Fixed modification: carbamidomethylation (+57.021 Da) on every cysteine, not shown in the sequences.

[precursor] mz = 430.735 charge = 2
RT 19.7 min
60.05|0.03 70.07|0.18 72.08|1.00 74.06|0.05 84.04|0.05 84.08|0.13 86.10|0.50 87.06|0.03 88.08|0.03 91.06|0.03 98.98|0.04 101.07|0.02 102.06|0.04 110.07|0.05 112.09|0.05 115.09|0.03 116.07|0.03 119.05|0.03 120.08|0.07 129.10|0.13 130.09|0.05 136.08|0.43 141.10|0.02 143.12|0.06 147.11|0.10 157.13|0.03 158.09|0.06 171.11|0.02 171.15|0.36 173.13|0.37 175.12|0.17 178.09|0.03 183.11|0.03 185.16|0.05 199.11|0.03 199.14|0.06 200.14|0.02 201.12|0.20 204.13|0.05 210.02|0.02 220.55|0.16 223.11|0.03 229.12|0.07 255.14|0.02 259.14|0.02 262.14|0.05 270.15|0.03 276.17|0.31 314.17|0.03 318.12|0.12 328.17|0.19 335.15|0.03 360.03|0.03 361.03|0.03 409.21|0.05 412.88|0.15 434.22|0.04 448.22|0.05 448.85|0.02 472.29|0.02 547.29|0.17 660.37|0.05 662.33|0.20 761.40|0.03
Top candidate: VVDLVCR
Conf.: 0.99
Alternatives: none close
Elemental formula: C36H65N11O11S | Monoisotopic mass: 859.4586 Da | Protein's organism: Plasmodium falciparum | Measured neutral mass: 859.455 Da | Peptide ends: one end was not made by the enzyme | Residues whose order the peaks leave open: none
Fragment ions:
60.05|0.03(none) 70.07|0.18(none) 72.08|1.00(V immonium) 74.06|0.05(none) 84.04|0.05(none) 84.08|0.13(none) 86.10|0.50(L/I immonium) 87.06|0.03(none) 88.08|0.03(none) 91.06|0.03(none) 98.98|0.04(none) 101.07|0.02(none) 102.06|0.04(none) 110.07|0.05(none) 112.09|0.05(R-NH3 immonium) 115.09|0.03(none) 116.07|0.03(none) 119.05|0.03(none) 120.08|0.07(none) 129.10|0.13(none) 130.09|0.05(none) 136.08|0.43(none) 141.10|0.02(none) 143.12|0.06(none) 147.11|0.10(none) 157.13|0.03(none) 158.09|0.06(y1-NH3) 171.11|0.02(none) 171.15|0.36(a2) 173.13|0.37(none) 175.12|0.17(y1) 178.09|0.03(none) 183.11|0.03(none) 185.16|0.05(none) 199.11|0.03(none) 199.14|0.06(b2) 200.14|0.02(none) 201.12|0.20(internal DL-CO) 204.13|0.05(none) 210.02|0.02(none) 220.55|0.16(none) 223.11|0.03(none) 229.12|0.07(internal DL) 255.14|0.02(none) 259.14|0.02(none) 262.14|0.05(none) 270.15|0.03(none) 276.17|0.31(none) 314.17|0.03(b3) 318.12|0.12(y2-NH3) 328.17|0.19(none) 335.15|0.03(y2) 360.03|0.03(none) 361.03|0.03(none) 409.21|0.05(none) 412.88|0.15(none) 434.22|0.04(y3) 448.22|0.05(none) 448.85|0.02(none) 472.29|0.02(none) 547.29|0.17(y4) 660.37|0.05(none) 662.33|0.20(y5) 761.40|0.03(y6)

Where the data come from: The sample was taken from Plasmodium falciparum 3D7. Recorded for this sample: material: parasite lysate (asexual erythrocytic stages); genotype: PfCullin-1 GFP knock-in; treatment: GFP-Trap immunoprecipitation; time: asynchronous culture; medium: RPMI 1640-albumax with human erythrocytes; extract: GFP-Trap eluate, in-gel tryptic digest. Enzyme used for proteolysis: trypsin. MS instrument: Q Exactive HF | fragmentation: HCD.